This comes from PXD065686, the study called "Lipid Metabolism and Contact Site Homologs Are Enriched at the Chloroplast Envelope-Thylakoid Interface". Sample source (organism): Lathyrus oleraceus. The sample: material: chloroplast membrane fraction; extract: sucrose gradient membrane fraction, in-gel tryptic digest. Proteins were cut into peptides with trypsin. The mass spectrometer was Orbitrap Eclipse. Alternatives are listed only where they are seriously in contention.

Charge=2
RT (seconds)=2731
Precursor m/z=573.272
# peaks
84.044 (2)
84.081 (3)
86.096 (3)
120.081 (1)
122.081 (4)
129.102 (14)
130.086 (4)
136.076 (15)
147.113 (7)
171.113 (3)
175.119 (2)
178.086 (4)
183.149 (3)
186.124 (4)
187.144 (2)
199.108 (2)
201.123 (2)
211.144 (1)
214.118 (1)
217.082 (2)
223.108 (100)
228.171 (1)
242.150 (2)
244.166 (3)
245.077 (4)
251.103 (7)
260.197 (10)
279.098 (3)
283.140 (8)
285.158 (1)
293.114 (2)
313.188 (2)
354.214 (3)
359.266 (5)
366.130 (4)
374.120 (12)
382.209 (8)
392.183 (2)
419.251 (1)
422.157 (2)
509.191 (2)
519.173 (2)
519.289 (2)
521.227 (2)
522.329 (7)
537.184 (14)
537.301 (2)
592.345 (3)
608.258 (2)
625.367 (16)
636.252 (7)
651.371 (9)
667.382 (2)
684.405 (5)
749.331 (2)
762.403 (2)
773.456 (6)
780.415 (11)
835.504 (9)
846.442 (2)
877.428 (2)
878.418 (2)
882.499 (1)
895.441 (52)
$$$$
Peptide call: SYDEEYVLK - 0.99
PTMs: none; Calculated mass: 1144.5288 Da; Intensity explained: 71%; Cleavages seen: 7 of 8; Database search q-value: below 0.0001; Species: Pisum sativum; Precursor neutral mass: 1144.529 Da; Residues whose order the peaks leave open: S1-Y2
Annotation: a2 (223.108), y7 (895.441), imm(Y) (136.076), int(YDEE) (537.184), y1-H2O (129.102), int(DEE) (374.120), y6 (780.415), y2 (260.197), y5 (651.371), b2 (251.103), y1 (147.113), y4 (522.329), y3 (359.266), int(DE) (245.077), b3 (366.130), y1-NH3 (130.086), imm(L/I) (86.096), imm(K-NH3) (84.081), int(YD) (279.098), int(EEY) (422.157), y7-H2O (877.428), y6-H2O (762.403), y7-NH3 (878.418), int(EY) (293.114), int(EEYV) (521.227), int(EYV) (392.183), int(DE-CO) (217.082), imm(E-H2O) (84.044)